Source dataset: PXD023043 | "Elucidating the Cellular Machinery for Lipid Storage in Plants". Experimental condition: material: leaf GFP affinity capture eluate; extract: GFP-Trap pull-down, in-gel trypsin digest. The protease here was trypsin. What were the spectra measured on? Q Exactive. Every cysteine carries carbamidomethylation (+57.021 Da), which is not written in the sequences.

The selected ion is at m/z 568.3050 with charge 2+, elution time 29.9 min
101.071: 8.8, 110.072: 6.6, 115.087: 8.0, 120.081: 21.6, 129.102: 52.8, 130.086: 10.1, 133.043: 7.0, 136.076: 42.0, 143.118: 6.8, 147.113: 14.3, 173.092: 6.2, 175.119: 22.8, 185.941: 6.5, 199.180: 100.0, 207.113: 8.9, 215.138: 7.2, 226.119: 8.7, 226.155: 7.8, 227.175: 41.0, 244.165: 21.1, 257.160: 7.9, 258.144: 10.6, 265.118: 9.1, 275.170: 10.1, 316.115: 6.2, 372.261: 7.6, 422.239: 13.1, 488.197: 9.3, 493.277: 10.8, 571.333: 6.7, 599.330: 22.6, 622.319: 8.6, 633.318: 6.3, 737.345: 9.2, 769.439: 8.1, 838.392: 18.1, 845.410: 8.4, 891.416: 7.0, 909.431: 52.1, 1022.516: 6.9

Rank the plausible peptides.
#1 LLATDEAFQK: very high

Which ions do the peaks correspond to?
101.071: Imm-Q; 120.081: Imm-F; 129.102: y1-H2O; 130.086: y1-NH3; 147.113: y1; 173.092: internal-AT; 199.180: a2; 227.175: b2; 257.160: y2-H2O; 258.144: y2-NH3; 275.170: y2; 316.115: internal-DEA; 422.239: y3; 493.277: y4; 622.319: y5; 737.345: y6; 838.392: y7; 891.416: y8-H2O; 909.431: y8; 1022.516: y9

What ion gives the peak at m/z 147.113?
The annotation at m/z 147.113 is y1, which stands for the last residue (K), charge 1+.

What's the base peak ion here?
m/z 199.180 corresponds to a2, i.e. the first 2 residues (LL), charge 1+, minus CO.

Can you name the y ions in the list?
y1, y2, y3, y4, y5, y6, y7, y8 and y9.